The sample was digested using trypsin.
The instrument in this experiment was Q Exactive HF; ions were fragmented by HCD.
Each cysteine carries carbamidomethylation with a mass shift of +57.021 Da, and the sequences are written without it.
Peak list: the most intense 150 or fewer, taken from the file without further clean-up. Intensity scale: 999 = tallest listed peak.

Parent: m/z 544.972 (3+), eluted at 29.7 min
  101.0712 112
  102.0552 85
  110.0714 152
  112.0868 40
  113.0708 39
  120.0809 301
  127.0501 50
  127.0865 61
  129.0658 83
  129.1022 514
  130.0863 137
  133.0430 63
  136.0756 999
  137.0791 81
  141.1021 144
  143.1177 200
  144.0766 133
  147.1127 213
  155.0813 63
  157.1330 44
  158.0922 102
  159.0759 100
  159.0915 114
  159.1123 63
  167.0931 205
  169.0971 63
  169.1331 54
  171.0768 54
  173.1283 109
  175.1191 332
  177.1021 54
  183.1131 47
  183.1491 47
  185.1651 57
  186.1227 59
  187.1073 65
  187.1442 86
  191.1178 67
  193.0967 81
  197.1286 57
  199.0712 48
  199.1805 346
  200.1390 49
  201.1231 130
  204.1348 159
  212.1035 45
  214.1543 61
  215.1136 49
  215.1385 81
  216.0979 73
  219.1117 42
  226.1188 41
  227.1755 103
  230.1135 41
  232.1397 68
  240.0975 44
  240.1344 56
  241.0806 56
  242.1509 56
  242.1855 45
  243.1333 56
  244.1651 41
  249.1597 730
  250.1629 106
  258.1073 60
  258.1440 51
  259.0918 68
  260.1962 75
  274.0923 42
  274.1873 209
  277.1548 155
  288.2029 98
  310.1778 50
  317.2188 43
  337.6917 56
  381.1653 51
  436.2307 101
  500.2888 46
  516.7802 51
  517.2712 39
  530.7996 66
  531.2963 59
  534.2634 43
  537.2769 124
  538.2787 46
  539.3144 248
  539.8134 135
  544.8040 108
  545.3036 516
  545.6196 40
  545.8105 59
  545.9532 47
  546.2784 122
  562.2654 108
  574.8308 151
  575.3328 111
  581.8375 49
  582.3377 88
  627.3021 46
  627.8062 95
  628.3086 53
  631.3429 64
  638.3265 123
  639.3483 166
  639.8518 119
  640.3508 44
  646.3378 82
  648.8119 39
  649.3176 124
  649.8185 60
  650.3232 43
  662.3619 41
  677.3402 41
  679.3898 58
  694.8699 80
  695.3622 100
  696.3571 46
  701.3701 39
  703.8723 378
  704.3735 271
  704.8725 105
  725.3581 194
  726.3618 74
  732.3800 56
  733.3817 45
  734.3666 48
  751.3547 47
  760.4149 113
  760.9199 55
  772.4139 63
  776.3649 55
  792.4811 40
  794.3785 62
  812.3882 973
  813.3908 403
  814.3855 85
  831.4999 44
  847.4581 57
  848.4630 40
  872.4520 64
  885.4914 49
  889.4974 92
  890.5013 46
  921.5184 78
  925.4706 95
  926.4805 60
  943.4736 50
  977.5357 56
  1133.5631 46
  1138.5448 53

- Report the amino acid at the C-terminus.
  R (arginine).

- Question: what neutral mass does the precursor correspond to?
  The expression (m/z − 1.00728) × 3 evaluates to 1631.894 Da.

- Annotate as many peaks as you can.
  y1: 175.1191
y2: 274.1873
y10^2: 539.3144
y11^2: 574.8308
y12^2: 639.3483
y13^2: 703.8723
y14^2: 760.4149
b2: 227.1755
b10: 977.5357
y1-NH3: 158.0922
y10-NH3^2: 530.7996
y13-H2O^2: 694.8699
y13-NH3^2: 695.3622
a2: 199.1805
imm. E: 102.0552
imm. R-NH3: 112.0868
y10-NH3^2 13C: 531.2963
y10^2 13C: 539.8134
y11^2 13C: 575.3328
y12^2 13C: 639.8518
y12^2 13C2: 640.3508
y13^2 13C: 704.3735
y13^2 13C2: 704.8725
y14^2 13C: 760.9199

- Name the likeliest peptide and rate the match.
  IIEEAPGPGIRPEVR [99%]

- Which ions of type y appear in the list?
  y1, y2, y10, y11, y12, y13 and y14.

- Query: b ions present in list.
  b2 and b10.

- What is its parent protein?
  Methylcrotonoyl-CoA carboxylase subunit alpha, mitochondrial (MCCC1, A0A9L0SWU5), residues 285 to 299.

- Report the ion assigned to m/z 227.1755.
  The ion observed at m/z 227.1755 is b2. It represents the first 2 residues (II), charge 1+.